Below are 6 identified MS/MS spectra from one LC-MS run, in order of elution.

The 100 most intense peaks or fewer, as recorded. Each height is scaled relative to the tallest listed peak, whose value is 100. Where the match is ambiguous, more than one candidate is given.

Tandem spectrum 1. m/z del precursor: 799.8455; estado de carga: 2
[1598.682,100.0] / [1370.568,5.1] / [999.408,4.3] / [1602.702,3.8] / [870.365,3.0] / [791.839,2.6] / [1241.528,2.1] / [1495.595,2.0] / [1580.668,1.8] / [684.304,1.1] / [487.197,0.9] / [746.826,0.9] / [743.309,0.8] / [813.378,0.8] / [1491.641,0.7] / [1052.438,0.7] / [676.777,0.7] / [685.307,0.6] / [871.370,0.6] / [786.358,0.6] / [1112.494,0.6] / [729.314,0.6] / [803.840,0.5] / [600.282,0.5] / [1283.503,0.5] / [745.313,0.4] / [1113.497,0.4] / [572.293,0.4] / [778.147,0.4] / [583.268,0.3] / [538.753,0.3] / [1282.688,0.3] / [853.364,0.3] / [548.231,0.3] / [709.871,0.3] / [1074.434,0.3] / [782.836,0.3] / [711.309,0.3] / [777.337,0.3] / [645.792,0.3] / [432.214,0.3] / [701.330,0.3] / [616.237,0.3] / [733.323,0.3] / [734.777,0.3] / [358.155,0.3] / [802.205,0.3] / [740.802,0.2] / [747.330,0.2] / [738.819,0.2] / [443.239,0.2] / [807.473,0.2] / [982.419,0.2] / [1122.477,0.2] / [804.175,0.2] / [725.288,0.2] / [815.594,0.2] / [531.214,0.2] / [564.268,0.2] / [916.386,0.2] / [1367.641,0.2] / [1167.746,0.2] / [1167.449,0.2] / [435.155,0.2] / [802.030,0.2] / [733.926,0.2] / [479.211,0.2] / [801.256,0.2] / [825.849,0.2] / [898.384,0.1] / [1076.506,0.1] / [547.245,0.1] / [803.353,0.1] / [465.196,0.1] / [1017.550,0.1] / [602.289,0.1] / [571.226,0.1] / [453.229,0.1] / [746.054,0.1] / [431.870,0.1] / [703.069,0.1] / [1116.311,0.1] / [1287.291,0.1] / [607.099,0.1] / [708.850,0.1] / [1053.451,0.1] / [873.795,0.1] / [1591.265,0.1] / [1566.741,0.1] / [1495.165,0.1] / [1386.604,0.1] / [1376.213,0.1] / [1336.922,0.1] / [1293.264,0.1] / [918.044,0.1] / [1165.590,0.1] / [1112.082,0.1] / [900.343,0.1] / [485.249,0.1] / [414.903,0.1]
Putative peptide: LDEELEGEHDDAAR, probability 0.90
Explained intensity: 83%
Bonds covered: 10 of 13
Precursor neutral mass: 1597.676 Da
Fragment ions:
m/z 432.214: y4
m/z 547.245: y5 +D
m/z 684.304: y6 +H
m/z 870.365: y8 +GE
m/z 999.408: y9 +E
m/z 1112.494: y10 +L
m/z 1241.528: y11 +E
m/z 1370.568: y12 +E
m/z 743.309: y13^2 +D
m/z 358.155: b3 +LDE
m/z 487.197: b4 +E
m/z 600.282: b5 +L
m/z 729.314: b6 +E
m/z 786.358: b7 +G
m/z 1052.438: b9 +EH
m/z 548.231: y10-NH3^2
m/z 676.777: y12-H2O^2
m/z 734.777: y13-NH3^2
m/z 711.309: b6-H2O
m/z 572.293: a5
m/z 701.330: a6
m/z 1598.682: parent
m/z 685.307: y6 isotope
m/z 871.370: y8 isotope
m/z 1113.497: y10 isotope

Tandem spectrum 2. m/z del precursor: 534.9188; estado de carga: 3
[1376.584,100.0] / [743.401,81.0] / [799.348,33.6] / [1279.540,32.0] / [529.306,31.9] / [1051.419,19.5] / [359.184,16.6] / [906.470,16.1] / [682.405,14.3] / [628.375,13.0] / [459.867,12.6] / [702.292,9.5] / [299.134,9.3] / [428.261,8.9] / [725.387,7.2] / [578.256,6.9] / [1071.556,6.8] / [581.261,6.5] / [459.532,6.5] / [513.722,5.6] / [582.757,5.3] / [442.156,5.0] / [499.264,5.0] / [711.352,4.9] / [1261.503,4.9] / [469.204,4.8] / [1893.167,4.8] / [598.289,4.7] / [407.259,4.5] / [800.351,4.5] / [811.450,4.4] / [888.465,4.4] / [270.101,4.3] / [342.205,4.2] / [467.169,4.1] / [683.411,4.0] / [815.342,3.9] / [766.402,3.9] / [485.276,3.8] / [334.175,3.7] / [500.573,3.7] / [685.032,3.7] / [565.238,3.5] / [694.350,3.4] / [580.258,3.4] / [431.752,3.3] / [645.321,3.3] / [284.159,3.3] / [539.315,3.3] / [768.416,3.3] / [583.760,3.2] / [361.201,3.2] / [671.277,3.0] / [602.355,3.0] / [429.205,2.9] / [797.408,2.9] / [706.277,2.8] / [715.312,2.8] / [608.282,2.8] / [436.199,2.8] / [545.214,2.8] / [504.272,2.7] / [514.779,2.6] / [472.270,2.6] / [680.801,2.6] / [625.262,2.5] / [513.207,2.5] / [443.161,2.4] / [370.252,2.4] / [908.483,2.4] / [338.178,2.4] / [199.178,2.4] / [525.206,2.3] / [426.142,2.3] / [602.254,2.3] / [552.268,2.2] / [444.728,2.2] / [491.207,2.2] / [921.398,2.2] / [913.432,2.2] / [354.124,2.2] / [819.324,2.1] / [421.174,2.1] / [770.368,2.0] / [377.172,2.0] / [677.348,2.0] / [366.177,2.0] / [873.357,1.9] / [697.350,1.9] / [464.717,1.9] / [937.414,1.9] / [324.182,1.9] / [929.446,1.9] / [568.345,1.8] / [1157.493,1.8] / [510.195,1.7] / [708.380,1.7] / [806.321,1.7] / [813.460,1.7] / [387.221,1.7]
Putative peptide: LIPDIDHPHGMSDR, probability 0.99
Explained intensity: 33%
Bonds covered: 8 of 13
Precursor neutral mass: 1601.735 Da
Fragment ions:
m/z 377.172: y3 +SDR
m/z 565.238: y5 +GM
m/z 702.292: y6 +H
m/z 799.348: y7 +P
m/z 1051.419: y9 +DH
m/z 582.757: y10^2 +I
m/z 1279.540: y11 +D
m/z 1376.584: y12 +P
m/z 459.532: y12^3
m/z 1261.503: y11-H2O
m/z 199.178: a2
m/z 800.351: y7 isotope
Probable second peptide in the scan: YYDVTPVGR (2+, m/z 535.27): b3 442.156, y5 529.306, y6 628.375, y7 743.401

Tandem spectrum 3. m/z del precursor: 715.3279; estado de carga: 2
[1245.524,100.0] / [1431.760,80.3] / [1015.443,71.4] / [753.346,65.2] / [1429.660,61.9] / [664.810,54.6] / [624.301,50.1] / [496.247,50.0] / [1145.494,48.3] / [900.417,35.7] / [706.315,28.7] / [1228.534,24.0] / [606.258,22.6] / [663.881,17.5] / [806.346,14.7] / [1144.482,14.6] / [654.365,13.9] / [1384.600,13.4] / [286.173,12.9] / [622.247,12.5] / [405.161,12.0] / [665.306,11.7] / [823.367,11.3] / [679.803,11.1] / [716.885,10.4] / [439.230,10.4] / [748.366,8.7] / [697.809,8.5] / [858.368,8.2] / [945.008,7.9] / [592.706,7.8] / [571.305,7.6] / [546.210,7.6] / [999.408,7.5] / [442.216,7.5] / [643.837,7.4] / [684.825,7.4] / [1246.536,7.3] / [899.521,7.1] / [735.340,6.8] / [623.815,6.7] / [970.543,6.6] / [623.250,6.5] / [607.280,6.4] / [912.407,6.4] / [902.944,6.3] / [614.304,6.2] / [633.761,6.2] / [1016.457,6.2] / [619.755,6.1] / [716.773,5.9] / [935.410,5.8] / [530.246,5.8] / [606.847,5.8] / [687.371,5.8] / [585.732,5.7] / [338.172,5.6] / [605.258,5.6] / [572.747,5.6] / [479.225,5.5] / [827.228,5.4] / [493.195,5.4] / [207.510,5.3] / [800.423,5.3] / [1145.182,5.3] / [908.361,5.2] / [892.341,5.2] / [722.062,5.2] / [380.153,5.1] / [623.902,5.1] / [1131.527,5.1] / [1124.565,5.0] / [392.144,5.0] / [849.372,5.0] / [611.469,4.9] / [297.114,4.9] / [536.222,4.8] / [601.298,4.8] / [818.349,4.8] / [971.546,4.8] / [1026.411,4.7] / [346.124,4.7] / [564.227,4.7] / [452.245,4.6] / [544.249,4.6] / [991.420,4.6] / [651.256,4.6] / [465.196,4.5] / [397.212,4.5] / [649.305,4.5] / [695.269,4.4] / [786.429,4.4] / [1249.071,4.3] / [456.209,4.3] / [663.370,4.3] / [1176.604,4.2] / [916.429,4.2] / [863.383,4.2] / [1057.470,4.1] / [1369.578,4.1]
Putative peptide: AITEDFEQGTYR, probability 0.99
Explained intensity: 43%
Bonds covered: 9 of 11
Precursor neutral mass: 1428.641 Da
Fragment ions:
m/z 439.230: y3 +TYR
m/z 496.247: y4 +G
m/z 624.301: y5 +Q
m/z 753.346: y6 +E
m/z 900.417: y7 +F
m/z 1015.443: y8 +D
m/z 1144.482: y9 +E
m/z 572.747: y9^2
m/z 1245.524: y10 +T
m/z 679.803: y11^2 +I
m/z 286.173: b3 +AIT
m/z 530.246: b5 +ED
m/z 806.346: b7 +FE
m/z 991.420: b9 +QG
m/z 479.225: y4-NH3
m/z 607.280: y5-NH3
m/z 735.340: y6-H2O
m/z 564.227: y9-NH3^2
m/z 1228.534: y10-NH3
m/z 397.212: b4-H2O
m/z 706.315: parent-H2O^2
m/z 346.124: internal TED
m/z 392.144: internal EDF
m/z 1246.536: y10 isotope

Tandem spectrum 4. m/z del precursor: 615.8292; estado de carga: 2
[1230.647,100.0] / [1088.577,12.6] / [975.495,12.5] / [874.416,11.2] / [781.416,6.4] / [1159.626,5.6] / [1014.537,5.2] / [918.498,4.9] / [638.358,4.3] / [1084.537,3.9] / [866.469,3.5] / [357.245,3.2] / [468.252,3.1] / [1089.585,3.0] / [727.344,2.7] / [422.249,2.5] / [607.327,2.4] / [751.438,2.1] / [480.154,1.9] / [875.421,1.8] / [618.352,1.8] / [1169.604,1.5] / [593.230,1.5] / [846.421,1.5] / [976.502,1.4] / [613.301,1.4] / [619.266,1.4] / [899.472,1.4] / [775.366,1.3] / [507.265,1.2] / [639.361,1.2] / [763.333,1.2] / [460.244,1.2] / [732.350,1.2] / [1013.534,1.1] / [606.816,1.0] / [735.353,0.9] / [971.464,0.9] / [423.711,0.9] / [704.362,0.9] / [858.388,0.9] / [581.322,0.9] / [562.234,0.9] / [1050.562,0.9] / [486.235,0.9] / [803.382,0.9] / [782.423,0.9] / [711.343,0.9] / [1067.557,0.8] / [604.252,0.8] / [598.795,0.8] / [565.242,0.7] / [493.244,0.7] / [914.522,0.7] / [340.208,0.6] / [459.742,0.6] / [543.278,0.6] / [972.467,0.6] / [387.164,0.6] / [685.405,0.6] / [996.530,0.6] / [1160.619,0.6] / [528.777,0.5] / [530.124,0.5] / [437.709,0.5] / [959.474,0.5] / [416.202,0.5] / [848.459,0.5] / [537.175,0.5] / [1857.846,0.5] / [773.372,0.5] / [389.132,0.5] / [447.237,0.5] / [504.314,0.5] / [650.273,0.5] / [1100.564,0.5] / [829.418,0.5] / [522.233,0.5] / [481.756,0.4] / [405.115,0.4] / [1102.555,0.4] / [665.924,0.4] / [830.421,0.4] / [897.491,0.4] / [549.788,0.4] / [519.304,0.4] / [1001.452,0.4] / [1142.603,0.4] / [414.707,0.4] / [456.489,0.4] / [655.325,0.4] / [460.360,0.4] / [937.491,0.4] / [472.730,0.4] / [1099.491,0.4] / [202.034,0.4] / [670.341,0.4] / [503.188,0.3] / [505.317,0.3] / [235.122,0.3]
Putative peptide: AALGHYNFPLK, probability 0.99
Explained intensity: 70%
Bonds covered: 10 of 10
Precursor neutral mass: 1229.644 Da
Fragment ions:
m/z 357.245: y3 +PLK
m/z 504.314: y4 +F
m/z 618.352: y5 +N
m/z 781.416: y6 +Y
m/z 459.742: y7^2 +H
m/z 975.495: y8 +G
m/z 1088.577: y9 +L
m/z 1159.626: y10 +A
m/z 613.301: b6
m/z 727.344: b7 +N
m/z 874.416: b8 +F
m/z 437.709: b8^2
m/z 971.464: b9 +P
m/z 486.235: b9^2
m/z 1084.537: b10 +L
m/z 1142.603: y10-NH3
m/z 846.421: a8
m/z 606.816: parent-H2O^2
m/z 1230.647: parent
m/z 522.233: internal YNFP
m/z 562.234: internal HYNF
m/z 782.423: y6 isotope
m/z 875.421: b8 isotope
m/z 972.467: b9 isotope
m/z 976.502: y8 isotope
m/z 1089.585: y9 isotope

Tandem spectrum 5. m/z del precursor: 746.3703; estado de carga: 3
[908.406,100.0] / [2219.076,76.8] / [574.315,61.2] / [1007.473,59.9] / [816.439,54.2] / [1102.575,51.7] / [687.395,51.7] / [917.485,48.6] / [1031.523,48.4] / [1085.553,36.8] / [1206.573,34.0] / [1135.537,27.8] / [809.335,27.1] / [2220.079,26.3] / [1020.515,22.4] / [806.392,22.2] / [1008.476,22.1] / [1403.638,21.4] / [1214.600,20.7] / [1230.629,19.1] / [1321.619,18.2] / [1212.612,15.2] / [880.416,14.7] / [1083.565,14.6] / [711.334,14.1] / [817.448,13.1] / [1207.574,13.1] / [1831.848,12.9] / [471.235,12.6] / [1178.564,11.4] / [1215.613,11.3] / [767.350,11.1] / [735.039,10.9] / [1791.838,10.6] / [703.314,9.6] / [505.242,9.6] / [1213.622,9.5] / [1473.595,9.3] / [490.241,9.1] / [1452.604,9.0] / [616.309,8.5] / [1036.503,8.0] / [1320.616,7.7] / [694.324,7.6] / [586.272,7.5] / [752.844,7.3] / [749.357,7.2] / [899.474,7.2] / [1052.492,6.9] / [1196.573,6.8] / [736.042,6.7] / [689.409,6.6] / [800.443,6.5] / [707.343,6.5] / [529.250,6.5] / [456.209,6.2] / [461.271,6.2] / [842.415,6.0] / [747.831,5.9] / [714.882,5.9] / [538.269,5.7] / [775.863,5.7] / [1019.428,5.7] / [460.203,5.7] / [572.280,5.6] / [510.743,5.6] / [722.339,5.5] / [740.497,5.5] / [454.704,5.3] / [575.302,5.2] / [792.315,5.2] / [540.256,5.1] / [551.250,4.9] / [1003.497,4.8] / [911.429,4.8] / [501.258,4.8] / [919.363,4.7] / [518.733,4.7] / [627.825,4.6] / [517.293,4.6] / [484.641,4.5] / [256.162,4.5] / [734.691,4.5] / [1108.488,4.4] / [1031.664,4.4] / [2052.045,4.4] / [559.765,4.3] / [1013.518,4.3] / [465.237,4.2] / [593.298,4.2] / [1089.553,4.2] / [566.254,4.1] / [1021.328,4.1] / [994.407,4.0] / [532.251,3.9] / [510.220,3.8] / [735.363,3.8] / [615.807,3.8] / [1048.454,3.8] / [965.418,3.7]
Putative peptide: GEEIHENVVQANTEIGGAIEK, probability 0.99
Explained intensity: 59%
Bonds covered: 11 of 20
Precursor neutral mass: 2236.089 Da
Fragment ions:
m/z 517.293: y5
m/z 574.315: y6 +G
m/z 687.395: y7 +I
m/z 816.439: y8 +E
m/z 917.485: y9 +T
m/z 1031.523: y10 +N
m/z 1102.575: y11 +A
m/z 1230.629: y12 +Q
m/z 615.807: y12^2
m/z 714.882: y14^2 +VV
m/z 566.254: b5
m/z 809.335: b7 +EN
m/z 908.406: b8 +V
m/z 454.704: b8^2
m/z 1007.473: b9 +V
m/z 1135.537: b10 +Q
m/z 1206.573: b11 +A
m/z 1320.616: b12 +N
m/z 711.334: b13^2 +T
m/z 775.863: b14^2 +E
m/z 899.474: y9-H2O
m/z 1013.518: y10-H2O
m/z 1085.553: y11-NH3
m/z 1212.612: y12-H2O
m/z 792.315: b7-NH3
m/z 559.765: b10-NH3^2
m/z 1403.638: b13-H2O
m/z 767.350: b14-NH3^2
m/z 880.416: b17-H2O^2
m/z 1831.848: b18-NH3
m/z 817.448: y8 isotope
m/z 1008.476: b9 isotope
m/z 1207.574: b11 isotope
m/z 1213.622: y12-H2O isotope

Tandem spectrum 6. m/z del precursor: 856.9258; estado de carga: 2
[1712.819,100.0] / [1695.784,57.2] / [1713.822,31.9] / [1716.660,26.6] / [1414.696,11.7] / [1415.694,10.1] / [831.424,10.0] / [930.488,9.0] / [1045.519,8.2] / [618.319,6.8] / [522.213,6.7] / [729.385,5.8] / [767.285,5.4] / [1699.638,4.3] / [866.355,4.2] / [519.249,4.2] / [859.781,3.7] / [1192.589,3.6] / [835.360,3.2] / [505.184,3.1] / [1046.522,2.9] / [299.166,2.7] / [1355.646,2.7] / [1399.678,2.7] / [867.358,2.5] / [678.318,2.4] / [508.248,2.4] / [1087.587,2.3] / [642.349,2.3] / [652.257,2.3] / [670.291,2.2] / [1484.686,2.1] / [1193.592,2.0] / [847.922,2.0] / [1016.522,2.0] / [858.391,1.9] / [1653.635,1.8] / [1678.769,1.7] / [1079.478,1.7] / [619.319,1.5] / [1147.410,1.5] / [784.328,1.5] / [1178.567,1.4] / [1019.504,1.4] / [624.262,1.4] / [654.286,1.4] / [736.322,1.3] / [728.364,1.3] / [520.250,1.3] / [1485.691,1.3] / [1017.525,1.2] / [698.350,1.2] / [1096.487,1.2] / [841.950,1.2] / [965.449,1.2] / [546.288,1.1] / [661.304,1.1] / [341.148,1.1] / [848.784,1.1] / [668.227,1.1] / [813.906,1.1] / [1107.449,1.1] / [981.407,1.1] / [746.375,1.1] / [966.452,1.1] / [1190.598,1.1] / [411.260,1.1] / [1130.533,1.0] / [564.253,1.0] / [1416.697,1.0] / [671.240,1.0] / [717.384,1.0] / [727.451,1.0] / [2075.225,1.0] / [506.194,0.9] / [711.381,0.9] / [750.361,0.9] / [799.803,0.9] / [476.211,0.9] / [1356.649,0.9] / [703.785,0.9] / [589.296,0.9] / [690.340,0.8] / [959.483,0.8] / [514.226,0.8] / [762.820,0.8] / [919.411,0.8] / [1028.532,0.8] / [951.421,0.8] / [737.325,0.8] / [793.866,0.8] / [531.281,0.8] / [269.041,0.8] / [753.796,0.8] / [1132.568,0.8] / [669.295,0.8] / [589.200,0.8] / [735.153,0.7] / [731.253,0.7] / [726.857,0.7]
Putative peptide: QGIPETAGMVSPAELGR, probability 0.90
Explained intensity: 10%
Bonds covered: 5 of 16
Precursor neutral mass: 1711.837 Da
Fragment ions:
m/z 642.349: y6
m/z 729.385: y7 +S
m/z 959.483: y9 +MV
m/z 1016.522: y10 +G
m/z 1414.696: y14
m/z 299.166: b3 +QGI
m/z 711.381: y7-H2O
m/z 508.248: b5-NH3
m/z 847.922: parent-H2O^2
m/z 1017.525: y10 isotope
m/z 1415.694: y14 isotope
m/z 1416.697: y14 2nd isotope

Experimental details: Source organism: Periconia digitata. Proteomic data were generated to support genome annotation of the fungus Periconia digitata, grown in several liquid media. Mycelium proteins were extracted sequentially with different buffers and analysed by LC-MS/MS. Sample conditions: strain: Y3 (CNCM I-4278); material: mycelium. Cleavage enzyme: trypsin. Tandem mass spectra were obtained on timsTOF Pro.